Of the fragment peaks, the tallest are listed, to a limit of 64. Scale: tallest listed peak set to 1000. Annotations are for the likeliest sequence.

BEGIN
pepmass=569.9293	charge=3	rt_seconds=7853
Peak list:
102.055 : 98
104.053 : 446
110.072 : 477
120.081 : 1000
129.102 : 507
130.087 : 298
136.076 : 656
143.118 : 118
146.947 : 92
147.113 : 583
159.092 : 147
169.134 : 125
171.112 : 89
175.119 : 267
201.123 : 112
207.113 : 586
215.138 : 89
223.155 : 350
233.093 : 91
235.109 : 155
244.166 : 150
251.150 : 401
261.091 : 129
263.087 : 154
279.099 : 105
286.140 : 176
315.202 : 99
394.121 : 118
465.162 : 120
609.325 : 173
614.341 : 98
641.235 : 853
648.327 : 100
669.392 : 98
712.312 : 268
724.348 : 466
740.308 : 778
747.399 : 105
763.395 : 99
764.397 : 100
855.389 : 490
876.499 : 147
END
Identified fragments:
- 147.113: y1 +K
- 609.325: y5
- 724.348: y6 +D
- 855.389: y7 +M
- 251.150: b2 +HI
- 641.235: b5 +C[Carbamidomethyl]DD
- 740.308: b6 +V
- 129.102: y1-H2O
- 130.087: y1-NH3
- 223.155: a2
- 712.312: a6
- 279.099: int(DY)
- 465.162: int(DYDA)
- 104.053: imm(M)
- 110.072: imm(H)
- 136.076: imm(Y)
Best candidate: HIC[Carbamidomethyl]DDVLMDYDALK - 99%
Modifications: carbamidomethylation on C3; Elemental formula: C73H114N18O25S2; Cleavages seen: 7 of 13; Measured neutral mass: 1706.766 Da; Order not shown by the fragments: H1-I2, C3-D5, Y10-L13

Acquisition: The proteins had been digested by trypsin. Instrument: Q Exactive.